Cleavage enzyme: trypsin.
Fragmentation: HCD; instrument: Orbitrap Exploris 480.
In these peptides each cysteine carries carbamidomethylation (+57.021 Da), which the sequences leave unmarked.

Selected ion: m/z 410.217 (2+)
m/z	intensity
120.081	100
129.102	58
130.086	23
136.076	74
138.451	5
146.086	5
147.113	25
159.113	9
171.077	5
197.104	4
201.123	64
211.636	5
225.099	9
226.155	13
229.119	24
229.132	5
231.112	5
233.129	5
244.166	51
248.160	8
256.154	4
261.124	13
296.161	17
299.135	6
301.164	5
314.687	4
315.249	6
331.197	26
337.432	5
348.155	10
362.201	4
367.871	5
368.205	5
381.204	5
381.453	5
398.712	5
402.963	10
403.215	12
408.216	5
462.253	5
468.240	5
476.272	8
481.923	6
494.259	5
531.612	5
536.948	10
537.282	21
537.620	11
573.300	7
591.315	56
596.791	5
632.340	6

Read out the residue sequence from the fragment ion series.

The 2+ precursor at m/z 410.217 corresponds to a neutral mass of 818.419 Da.

The y-ion series, read from the C-terminus, with a start of 19.018 (water plus a proton):
y1 147.113: +128.095 = K
y2 244.166: +97.053 = P
y3 331.197: +87.031 = S
y4 494.259: +163.062 = Y
y5 591.315: +97.056 = P
Step from the final y ion to the whole peptide (MH+): 228.11 = perhaps D + L/I, or E + V, or M + P (order unknown)

Reading, N- to C-terminus: <gap 228.11>PYSPK (unresolved stretches are given as masses).

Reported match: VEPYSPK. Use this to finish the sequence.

228.11 Da is VE, whose residues add up to 228.111.
The whole peptide comes to 818.417 Da, against 818.419 measured.

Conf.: secure, 98%
Assignments:
y1-H2O 129.102
y1-NH3 130.086
imm(Y) 136.076
y1 147.113
a2 201.123
y2-H2O 226.155
b2 229.119
internal PY-CO 233.129
y2 244.166
internal PY 261.124
y5++ 296.161
y3 331.197
internal PYS 348.155
y4 494.259
y5-H2O 573.300
y5 591.315